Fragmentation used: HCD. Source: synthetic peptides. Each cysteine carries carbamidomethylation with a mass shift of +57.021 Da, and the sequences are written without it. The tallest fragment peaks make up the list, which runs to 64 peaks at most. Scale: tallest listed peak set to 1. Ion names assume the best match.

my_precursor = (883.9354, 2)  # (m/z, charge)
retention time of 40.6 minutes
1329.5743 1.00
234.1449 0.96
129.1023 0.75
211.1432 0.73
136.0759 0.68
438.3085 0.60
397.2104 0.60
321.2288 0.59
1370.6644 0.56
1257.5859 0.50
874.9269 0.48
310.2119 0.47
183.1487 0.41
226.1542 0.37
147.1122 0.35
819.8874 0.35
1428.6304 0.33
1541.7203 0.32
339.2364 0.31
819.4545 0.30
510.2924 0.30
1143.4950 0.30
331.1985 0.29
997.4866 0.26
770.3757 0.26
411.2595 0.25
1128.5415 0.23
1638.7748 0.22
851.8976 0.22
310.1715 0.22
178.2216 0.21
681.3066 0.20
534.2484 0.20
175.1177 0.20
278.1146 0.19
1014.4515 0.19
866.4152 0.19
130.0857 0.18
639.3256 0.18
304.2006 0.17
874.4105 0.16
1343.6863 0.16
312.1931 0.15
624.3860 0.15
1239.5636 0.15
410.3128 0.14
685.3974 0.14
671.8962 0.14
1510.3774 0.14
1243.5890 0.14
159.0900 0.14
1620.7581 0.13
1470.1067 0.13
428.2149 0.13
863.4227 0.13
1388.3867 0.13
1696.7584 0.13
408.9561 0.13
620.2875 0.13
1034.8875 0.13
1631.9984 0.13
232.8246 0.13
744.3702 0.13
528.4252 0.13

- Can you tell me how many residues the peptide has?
  14 residues.

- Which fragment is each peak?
  y1 = 147.1122 | y2 = 234.1449 | y3 = 397.2104 | y4 = 510.2924 | y5 = 639.3256 | y6 = 770.3757 | y8 = 1014.4515 | y9 = 1143.4950 | y10 = 1329.5743 | y11 = 1428.6304 | y12 = 1541.7203 | y13 = 1638.7748 | y13(2+) = 819.8874 | b2 = 226.1542 | b3 = 339.2364 | b4 = 438.3085 | b5 = 624.3860 | b8 = 997.4866 | b9 = 1128.5415 | b10 = 1257.5859 | b11 = 1370.6644 | b13 = 1620.7581 | y1-H2O = 129.1023 | y1-NH3 = 130.0857 | b3-H2O = 321.2288 | b10-H2O = 1239.5636 | b10-H2O(2+) = 620.2875 | a4 = 410.3128 | p-H2O(2+) = 874.9269 | int(PL-CO) = 183.1487 | int(PL) = 211.1432 | int(PLV) = 310.2119 | imm. Y = 136.0759 | imm. W = 159.0900

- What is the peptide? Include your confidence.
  {"KPLVWEEDMELYSK": "confident, 99%"}